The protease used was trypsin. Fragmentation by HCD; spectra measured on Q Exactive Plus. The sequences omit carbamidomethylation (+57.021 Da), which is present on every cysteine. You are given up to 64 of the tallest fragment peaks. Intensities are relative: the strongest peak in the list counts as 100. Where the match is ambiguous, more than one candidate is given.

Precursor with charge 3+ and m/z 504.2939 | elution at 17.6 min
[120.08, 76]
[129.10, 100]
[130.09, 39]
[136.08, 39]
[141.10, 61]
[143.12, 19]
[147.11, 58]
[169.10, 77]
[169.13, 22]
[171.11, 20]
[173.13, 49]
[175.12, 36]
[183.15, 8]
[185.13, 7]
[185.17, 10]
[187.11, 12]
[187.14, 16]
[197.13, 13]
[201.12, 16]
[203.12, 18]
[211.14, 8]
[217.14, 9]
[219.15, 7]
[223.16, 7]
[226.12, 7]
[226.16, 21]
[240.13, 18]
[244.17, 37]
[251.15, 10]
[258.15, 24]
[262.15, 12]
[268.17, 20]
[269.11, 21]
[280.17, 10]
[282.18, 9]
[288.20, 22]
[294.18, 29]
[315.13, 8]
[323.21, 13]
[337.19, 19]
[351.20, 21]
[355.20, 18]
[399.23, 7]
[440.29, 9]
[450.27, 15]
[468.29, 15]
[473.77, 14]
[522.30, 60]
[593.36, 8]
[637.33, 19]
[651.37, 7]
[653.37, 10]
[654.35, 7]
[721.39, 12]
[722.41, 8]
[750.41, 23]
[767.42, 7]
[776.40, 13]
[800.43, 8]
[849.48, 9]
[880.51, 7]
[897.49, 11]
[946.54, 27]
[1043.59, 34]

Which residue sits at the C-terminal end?
Lysine (K).

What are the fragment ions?
immonium F	120.08
y1-H2O	129.10
y1-NH3	130.09
a2	141.10
int(AV-CO)	143.12
y1	147.11
b2	169.10
int(AV)	171.11
int(SL-CO)	173.13
int(LP-CO)	183.15
int(AL)	185.13
int(VS)	187.11
int(SL)	201.12
int(LP)	211.14
int(PK)	226.16
int(KE-H2O)	240.13
int(KE)	258.15
b3	268.17
y2	294.18
int(ENA)	315.13
int(PPK)	323.21
b4-H2O	337.19
b4	355.20
a5	440.29
b5-H2O	450.27
b5	468.29
y8++	473.77
y9++	522.30
int(PPKENA)	637.33
int(PKENAL)	653.37
y6	721.39
y7	849.48
y8	946.54
y9	1043.59

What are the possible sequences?
PAVSLPPKENALFK (confidence 0.99)

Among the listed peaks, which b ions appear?
b2, b3, b4 and b5.

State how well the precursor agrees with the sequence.
m/z calculated: 504.2924. Resulting error: +2.9 ppm.

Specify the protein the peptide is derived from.
N-alpha-acetyltransferase 15, NatA auxiliary subunit (NAA15, Q9BXJ9), residues 2 to 15.